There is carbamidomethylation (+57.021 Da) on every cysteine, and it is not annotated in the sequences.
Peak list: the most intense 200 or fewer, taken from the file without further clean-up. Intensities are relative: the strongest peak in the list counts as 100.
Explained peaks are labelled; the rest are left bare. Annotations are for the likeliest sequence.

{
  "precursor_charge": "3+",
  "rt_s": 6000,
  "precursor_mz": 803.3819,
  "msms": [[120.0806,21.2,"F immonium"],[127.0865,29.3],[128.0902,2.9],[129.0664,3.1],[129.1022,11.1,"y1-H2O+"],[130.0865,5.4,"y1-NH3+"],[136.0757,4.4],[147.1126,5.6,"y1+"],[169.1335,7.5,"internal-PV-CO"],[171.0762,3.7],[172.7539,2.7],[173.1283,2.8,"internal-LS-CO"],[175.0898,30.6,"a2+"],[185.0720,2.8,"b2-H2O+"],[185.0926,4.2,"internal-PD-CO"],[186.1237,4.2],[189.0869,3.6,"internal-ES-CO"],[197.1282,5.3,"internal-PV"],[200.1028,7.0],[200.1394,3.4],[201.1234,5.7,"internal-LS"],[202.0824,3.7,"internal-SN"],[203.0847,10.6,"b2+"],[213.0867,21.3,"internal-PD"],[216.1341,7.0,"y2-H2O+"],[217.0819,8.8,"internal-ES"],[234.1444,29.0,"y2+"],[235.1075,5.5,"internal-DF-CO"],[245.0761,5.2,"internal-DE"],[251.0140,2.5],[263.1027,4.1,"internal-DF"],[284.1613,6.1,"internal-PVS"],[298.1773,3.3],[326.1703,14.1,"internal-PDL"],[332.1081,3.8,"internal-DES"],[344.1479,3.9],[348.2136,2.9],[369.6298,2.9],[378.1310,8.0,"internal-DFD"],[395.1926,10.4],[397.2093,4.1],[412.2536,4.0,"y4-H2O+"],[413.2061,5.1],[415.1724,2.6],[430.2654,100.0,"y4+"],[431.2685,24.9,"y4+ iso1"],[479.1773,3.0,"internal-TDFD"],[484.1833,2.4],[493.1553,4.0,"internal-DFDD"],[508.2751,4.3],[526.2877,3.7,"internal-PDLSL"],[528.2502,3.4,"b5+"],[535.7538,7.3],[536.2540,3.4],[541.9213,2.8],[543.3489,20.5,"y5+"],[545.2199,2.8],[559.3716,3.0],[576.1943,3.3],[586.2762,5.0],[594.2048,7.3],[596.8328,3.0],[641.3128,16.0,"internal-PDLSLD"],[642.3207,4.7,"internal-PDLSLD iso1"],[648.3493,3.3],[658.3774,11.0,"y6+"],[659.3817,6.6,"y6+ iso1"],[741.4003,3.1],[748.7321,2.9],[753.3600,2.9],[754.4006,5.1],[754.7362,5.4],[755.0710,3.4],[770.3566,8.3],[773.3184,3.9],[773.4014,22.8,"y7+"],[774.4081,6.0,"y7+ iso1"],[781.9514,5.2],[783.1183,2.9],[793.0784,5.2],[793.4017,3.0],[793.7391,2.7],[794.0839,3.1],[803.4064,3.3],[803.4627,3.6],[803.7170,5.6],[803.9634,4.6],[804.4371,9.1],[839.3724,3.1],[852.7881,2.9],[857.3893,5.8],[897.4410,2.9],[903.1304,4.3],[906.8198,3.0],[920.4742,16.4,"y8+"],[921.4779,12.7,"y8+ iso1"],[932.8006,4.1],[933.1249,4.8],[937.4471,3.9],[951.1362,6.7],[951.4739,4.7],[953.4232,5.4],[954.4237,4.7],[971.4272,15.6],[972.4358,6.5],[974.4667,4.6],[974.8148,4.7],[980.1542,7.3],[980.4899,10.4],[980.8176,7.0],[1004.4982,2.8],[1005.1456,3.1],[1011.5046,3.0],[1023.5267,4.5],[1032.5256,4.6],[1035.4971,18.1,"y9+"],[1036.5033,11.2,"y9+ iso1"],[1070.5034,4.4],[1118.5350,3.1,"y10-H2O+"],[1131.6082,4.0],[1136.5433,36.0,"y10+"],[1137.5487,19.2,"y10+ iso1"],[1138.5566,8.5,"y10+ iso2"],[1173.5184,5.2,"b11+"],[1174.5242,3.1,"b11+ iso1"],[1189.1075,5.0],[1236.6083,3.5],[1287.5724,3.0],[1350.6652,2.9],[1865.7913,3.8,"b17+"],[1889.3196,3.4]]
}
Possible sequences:
* AMPDLSLDESNVTDFDDIPVSK	highly likely
Molecular formula: C103H162N24O40S
Calculated monoisotopic mass: 2407.1101 Da
Explained intensity: 61%
Backbone bonds with an ion: 12 of 21
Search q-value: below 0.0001
Protein match: Chromodomain-helicase-DNA-binding protein 7 (LOC113501251, A0A7E5WBN9)
Location: 1124-1145
Organism: Trichoplusia ni
Precursor neutral mass: 2407.124 Da

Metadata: Species sampled: Trichoplusia ni. Conditions of this sample: strain: High Five cells; material: purified recombinant human UBR4/KCMF1/CALM1 complex with copurified insect proteins; extract: HisTrap affinity and size-exclusion purification. The peptides result from digestion with trypsin. Acquisition: HCD on Orbitrap Exploris 480.